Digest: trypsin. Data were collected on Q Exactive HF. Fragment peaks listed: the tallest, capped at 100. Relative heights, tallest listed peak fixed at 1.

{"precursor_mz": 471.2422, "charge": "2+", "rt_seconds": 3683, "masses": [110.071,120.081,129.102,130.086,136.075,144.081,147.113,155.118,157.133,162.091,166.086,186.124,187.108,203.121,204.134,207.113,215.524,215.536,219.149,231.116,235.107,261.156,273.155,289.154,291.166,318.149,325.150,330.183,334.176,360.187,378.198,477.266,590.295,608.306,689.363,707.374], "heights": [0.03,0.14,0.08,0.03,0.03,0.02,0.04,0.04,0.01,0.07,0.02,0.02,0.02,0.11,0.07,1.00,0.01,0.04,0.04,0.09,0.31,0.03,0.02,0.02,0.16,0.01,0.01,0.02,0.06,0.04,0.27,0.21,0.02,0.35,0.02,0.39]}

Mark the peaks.
ion	m/z
y1	147.11
y2	204.13
y3	291.17
y4	378.20
y5	477.27
y6	608.31
y7	707.37
b2	235.11
b3	334.18
y1-H2O	129.10
y1-NH3	130.09
y2-H2O	186.12
y2-NH3	187.11
y3-H2O	273.16
y4-H2O	360.19
y6-H2O	590.30
y7-H2O	689.36
a2	207.11
VM-CO internal	203.12
VM internal	231.12
MVS internal	318.15
VMV internal	330.18
imm(F)	120.08

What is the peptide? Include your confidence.
SFVMVSSGK
Chance of being right: 99%

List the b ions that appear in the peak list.
b2 and b3.

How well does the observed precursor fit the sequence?
Theory gives m/z 471.2417; the error is then +1.1 ppm.

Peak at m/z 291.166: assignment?
At m/z 291.166: y3, corresponding to the last 3 residues (SGK), charge 1+.